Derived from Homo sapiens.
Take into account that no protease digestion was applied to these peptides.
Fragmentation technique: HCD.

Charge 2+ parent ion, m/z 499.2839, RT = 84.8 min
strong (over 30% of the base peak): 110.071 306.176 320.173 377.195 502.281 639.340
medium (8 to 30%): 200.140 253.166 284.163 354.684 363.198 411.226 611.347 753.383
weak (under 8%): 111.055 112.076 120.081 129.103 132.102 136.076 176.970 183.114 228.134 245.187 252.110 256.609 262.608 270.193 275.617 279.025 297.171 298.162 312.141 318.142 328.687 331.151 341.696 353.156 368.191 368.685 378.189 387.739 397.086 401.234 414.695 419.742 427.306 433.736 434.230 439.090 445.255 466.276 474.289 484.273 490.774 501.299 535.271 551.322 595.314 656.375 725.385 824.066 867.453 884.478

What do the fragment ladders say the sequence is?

The 2+ precursor ion, m/z 499.2839, has neutral mass 996.553 Da.

y fragments, read from the C-terminus, starting with one water and one proton (19.018):
y1 132.102: +113.084 = L/I
y2 245.187: +113.085 = L/I
y 884.478: +639.291 = a stretch that the mass alone does not identify
From the final y ion to the full peptide (MH+): 113.08 = L/I

The b series is read from the N-terminus and starts from a proton (1.007):
b2 270.193: +269.186 = possibly L/I + R
b3 401.234: +131.041 = M
b4 502.281: +101.047 = T
b5 639.340: +137.059 = H
b6 753.383: +114.043 = N
From the last b ion up to MH+ less water: 226.17 = a gap consistent with L/I + L/I

b 270.193 plus y 884.478 differs from the neutral mass plus two protons by 156.10 = R

IRMTHNLL, calculated mass 996.554 Da, is the peptide that was matched. The steps do not tell L from I, so the letters chosen there are not shown by the ladders.

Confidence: 99%
Assignments:
  132.102 y(1)
  245.187 y(2)
  884.478 y(7)
  270.193 b(2)
  401.234 b(3)
  502.281 b(4)
  639.340 b(5)
  320.173 b(5)^2
  753.383 b(6)
  377.195 b(6)^2
  433.736 b(7)^2
  867.453 y(7)-NH3
  434.230 y(7)-NH3^2
  253.166 b(2)-NH3
  484.273 b(4)-H2O
  368.191 b(6)-H2O^2
  368.685 b(6)-NH3^2
  474.289 a(4)
  611.347 a(5)
  725.385 a(6)
  490.774 p-NH3^2
  200.140 int. NL-CO
  228.134 int. NL
  252.110 int. HN
  353.156 int. THN
  110.071 immonium H